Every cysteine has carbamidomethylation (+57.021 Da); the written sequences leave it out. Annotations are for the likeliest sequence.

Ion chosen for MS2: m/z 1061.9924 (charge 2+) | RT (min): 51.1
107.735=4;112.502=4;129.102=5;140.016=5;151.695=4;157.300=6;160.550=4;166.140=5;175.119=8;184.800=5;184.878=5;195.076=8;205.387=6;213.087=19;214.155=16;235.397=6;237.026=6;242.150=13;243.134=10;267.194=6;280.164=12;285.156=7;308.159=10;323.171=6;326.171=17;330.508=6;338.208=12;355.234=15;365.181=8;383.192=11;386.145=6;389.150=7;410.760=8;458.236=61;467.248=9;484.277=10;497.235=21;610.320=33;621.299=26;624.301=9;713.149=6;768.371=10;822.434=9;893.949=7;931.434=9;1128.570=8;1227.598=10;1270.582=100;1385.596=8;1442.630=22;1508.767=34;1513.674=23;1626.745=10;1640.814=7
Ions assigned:
y1 +R	175.12
y4 +PGE	458.24
y5 +Y	621.30
y6 +F	768.37
y7 +Y	931.43
y10 +PNQ	1270.58
y12 +GD	1442.63
y13 +A	1513.67
y14 +L	1626.75
b2 +[+26.0157]-EG	213.09
b3 +L	326.17
b4 +G	383.19
b5 +N	497.24
b6 +L	610.32
b2-H2O	195.08
b3-H2O	308.16
b4-H2O	365.18
internal LAG	242.15
internal LGN	285.16
Best candidate: [+26.0157]-EGLGNLAGDPNQYFYPGER (0.85)
Error: -2.5 ppm
Backbone bonds with an ion: 12 of 18
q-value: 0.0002
Order not fixed by the main ion series: E1-G2, G8-D9, P10-Q12, P16-E18

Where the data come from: The sample is from Prevotella intermedia ATCC 25611 = DSM 20706. Conditions of this sample: strain: ATCC 25611. The proteins were cleaved with trypsin. Acquisition was done on Orbitrap Fusion Lumos.